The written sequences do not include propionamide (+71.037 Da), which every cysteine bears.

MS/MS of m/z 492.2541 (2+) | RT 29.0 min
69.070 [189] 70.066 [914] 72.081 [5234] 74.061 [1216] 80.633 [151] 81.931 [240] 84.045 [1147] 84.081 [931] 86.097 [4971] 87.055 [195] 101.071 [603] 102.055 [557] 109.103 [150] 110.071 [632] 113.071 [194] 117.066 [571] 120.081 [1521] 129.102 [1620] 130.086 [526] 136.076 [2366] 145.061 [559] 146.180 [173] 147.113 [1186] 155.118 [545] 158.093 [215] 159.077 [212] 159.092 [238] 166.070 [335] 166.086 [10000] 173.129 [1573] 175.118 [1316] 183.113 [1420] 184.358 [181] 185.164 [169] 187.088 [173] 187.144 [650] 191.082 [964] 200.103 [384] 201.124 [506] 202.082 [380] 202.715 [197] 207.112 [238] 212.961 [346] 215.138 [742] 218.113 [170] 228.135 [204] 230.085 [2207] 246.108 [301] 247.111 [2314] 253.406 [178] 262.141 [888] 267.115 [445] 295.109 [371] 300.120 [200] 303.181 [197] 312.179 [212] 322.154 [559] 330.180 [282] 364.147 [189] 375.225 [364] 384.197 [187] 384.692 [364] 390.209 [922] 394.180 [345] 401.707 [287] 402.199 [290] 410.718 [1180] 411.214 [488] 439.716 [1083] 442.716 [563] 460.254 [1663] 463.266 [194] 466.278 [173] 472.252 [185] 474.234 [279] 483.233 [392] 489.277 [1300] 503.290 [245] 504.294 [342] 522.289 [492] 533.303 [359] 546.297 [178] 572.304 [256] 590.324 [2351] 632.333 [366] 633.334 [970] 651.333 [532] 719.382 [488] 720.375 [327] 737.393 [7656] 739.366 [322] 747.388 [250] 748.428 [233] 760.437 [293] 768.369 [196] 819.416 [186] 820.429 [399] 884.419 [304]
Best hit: VM(+15.99)FTVQSR - 99%
Modified residues: oxidation on M2
Theoretical neutral mass: 982.4906 Da
Cleavages seen: 6 of 7
Residues the ladder does not order: Q6-S7
Peak identities: y1 +R (175.118); y3 +QS (390.209); y4 +V (489.277); y5 +T (590.324); y6 +F (737.393); y7^2+ +M(+15.99) (442.716); b2 +VM(+15.99) (247.111); b3 +F (394.180); y1-17 (158.093); y4-17 (472.252); y6-18 (719.382); y7-64 (820.429); y7-64^2+ (410.718); b2-64 (183.113); b3-64 (330.180); parent-64^2+ (460.254); imm. V (72.081); imm. T (74.061); imm. Q-17 (84.045); imm. Q (101.071); imm. F (120.081)

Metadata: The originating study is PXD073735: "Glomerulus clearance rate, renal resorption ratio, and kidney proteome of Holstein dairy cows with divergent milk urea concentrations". Organism of origin: Bos taurus. Digestion protease: trypsin. Instrument: Q Exactive HF.